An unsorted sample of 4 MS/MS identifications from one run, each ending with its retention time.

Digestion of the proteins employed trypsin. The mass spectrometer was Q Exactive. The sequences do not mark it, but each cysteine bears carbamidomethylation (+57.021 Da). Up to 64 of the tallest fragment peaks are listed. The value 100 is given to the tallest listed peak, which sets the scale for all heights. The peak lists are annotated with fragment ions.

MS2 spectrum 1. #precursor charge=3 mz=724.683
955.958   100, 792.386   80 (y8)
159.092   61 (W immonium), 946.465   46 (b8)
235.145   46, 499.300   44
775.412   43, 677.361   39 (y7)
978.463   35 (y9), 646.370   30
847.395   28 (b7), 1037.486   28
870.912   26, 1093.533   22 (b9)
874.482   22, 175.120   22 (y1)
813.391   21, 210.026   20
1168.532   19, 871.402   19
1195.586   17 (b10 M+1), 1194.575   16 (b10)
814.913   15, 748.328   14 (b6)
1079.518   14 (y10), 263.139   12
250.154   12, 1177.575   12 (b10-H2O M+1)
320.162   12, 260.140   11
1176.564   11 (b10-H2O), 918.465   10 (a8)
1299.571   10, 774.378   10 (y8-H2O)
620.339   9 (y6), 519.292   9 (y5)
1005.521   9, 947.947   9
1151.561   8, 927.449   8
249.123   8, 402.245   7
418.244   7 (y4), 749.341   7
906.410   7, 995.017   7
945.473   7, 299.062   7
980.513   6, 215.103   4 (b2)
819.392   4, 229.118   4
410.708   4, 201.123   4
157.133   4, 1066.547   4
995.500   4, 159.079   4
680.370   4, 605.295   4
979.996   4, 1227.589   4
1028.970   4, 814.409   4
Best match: VDFDRDVVFTWN(deam)GTTSGVR - 99%
Recorded at 116.3 min

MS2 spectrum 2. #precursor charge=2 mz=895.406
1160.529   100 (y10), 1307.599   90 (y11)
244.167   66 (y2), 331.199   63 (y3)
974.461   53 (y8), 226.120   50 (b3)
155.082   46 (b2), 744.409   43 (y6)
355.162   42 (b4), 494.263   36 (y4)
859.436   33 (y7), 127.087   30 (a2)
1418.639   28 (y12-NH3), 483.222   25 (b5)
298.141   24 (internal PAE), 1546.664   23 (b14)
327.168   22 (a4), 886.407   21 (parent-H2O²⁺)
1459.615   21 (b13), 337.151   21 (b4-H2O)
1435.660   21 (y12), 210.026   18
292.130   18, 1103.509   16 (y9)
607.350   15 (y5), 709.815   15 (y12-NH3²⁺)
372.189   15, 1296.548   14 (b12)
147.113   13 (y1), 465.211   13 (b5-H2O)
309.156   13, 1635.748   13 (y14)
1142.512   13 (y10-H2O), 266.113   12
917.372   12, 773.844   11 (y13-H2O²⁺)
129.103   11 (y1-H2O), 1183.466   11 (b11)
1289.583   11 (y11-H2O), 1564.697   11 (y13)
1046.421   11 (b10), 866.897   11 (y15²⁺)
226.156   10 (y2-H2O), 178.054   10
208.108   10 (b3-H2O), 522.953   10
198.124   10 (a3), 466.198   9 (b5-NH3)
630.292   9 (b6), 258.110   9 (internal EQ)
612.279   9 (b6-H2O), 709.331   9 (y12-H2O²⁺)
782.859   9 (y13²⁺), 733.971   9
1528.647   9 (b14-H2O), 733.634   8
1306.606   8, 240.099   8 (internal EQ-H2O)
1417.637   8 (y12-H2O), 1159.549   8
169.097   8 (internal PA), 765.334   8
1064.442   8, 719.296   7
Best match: GPAEQFGEN(deam)DHIYSPK - 99%
Recorded at 73.9 min

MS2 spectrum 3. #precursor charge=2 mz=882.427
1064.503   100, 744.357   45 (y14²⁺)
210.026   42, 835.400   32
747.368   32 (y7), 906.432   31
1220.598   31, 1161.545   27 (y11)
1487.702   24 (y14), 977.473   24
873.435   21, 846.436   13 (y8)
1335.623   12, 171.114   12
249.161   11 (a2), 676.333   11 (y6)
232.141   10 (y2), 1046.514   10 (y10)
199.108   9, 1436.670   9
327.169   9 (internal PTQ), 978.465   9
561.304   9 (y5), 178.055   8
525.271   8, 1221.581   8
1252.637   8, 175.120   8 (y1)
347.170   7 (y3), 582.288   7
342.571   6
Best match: LYPTQDEAVADLTN(deam)GR - 98%
Recorded at 93.7 min

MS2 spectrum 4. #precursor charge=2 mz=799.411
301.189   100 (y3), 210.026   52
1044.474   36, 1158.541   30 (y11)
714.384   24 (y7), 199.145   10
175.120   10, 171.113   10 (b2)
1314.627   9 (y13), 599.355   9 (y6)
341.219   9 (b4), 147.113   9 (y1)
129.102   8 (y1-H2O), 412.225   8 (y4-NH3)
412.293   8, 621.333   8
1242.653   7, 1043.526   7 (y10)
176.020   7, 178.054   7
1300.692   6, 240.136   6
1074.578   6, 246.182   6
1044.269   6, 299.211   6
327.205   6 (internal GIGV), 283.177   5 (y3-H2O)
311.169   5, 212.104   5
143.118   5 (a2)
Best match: LGIGVDSNQN(deam)GLQPGK - 98%
Recorded at 78.1 min